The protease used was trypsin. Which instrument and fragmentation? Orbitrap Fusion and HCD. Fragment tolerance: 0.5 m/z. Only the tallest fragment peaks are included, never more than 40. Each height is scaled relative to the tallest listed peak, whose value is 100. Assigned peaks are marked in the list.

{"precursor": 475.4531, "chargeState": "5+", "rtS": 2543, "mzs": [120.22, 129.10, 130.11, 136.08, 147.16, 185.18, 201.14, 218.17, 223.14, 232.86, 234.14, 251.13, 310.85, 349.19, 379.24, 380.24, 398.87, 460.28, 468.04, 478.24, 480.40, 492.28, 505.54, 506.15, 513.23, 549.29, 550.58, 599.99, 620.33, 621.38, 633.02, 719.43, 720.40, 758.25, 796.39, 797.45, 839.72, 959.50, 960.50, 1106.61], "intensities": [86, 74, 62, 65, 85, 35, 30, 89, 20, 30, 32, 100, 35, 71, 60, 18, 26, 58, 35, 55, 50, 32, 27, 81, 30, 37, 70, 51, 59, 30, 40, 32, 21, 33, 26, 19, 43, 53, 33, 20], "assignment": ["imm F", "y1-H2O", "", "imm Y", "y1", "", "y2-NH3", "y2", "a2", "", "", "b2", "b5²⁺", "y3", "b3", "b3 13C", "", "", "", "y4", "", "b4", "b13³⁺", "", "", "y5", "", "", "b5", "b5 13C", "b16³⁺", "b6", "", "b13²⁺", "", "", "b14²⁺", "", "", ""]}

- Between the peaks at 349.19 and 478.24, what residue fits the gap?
  Observed 129.05, residue mass 129.04, matched to glutamate (E).

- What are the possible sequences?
    LHQLQVPTKRPTDYFAEMAK: near certain, 99%

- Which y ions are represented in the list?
  y1, y2, y3, y4 and y5.